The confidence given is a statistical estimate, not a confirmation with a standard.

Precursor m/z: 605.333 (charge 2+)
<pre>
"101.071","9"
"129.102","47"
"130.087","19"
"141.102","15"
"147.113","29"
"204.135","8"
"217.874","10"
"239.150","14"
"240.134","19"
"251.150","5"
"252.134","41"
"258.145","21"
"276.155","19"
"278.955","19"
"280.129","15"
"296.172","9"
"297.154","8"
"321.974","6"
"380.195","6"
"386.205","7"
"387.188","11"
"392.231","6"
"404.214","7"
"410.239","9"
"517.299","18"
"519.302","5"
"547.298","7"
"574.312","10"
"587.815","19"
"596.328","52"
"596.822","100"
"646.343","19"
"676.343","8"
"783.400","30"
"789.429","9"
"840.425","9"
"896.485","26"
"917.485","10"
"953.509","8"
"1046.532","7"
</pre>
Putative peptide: QK[+57.0215]LHELQEK - 65%; else none of these - 35%
Marked peaks:
  147.113 y1 +K
  276.155 y2 +E
  404.214 y3 +Q
  517.299 y4 +L
  646.343 y5 +E
  783.400 y6 +H
  896.485 y7 +L
  129.102 y1-H2O
  130.087 y1-NH3
  258.145 y2-H2O
  386.205 y3-H2O
  387.188 y3-NH3
  296.172 b2-H2O
  297.154 b2-NH3
  410.239 b3-NH3
  547.298 b4-NH3
  676.343 b5-NH3
  789.429 b6-NH3
  917.485 b7-NH3
  1046.532 b8-NH3
  101.071 a1
  596.328 precursor-H2O++
  596.822 precursor-NH3++
  251.150 int(LH)
  380.195 int(LHE)

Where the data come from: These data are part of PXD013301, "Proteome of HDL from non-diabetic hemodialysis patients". The sample originates from Homo sapiens. Conditions of this sample: material: HDL from plasma; clinical group: hemodialysis, non-diabetic. For digestion, trypsin was used. Measured on Q Exactive.